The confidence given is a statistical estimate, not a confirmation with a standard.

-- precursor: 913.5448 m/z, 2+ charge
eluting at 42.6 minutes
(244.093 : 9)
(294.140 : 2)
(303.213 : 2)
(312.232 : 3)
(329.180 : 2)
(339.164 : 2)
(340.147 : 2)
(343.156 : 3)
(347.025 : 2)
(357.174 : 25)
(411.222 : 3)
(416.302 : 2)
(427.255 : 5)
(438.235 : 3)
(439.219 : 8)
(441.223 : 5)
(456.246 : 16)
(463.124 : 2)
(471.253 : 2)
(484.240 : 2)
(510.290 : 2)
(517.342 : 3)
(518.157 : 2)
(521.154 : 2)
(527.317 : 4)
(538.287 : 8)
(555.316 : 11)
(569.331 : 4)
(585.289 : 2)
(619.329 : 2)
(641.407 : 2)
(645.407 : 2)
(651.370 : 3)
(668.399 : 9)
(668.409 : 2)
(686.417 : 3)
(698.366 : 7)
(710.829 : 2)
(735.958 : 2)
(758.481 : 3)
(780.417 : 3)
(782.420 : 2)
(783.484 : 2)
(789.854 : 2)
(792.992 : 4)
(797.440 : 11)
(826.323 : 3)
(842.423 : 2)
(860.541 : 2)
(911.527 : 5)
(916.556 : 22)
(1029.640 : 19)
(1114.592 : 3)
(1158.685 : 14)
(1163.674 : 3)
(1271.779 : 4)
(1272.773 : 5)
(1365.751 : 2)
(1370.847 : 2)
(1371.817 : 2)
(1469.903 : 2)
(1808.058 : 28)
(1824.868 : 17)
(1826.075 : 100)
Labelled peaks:
  303.21 y2 +KR
  416.30 y3 +L
  517.34 y4 +T
  645.41 y5 +Q
  758.48 y6 +L
  916.56 y8 +GT
  1029.64 y9 +L
  1158.69 y10 +E
  1271.78 y11 +L
  1370.85 y12 +V
  1469.90 y13 +V
  244.09 b2 +QD
  357.17 b3 +I
  456.25 b4 +V
  555.32 b5 +V
  668.40 b6 +L
  797.44 b7 +E
  783.48 y14-NH3(2+)
  339.16 b3-H2O
  340.15 b3-NH3
  438.24 b4-H2O
  439.22 b4-NH3
  538.29 b5-NH3
  651.37 b6-NH3
  780.42 b7-NH3
  1163.67 b11-H2O
  329.18 a3
  527.32 a5
  1826.08 prec
  427.26 int. DIVV
  1272.77 y11 iso1
Assignment: QDIVVLELGTLQTLKR
Confidence: 99%
Competing matches: none
Mods: none
Chemical formula: C81H144N22O25
Monoisotopic mass: 1825.0673 Da
Protein: Translation initiation factor IF-2 (infB, Q9AC25)
Protein positions: 951-966
Organism: Caulobacter vibrioides
Order not shown by the fragments: Q1-D2, G9-T10, K15-R16

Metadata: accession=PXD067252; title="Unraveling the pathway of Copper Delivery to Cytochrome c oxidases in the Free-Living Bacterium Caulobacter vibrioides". Derived from Caulobacter vibrioides NA1000. Recorded for this sample: strain: NA1000; material: whole cells. The protein sample was treated with trypsin for digestion. Which instrument? timsTOF Pro.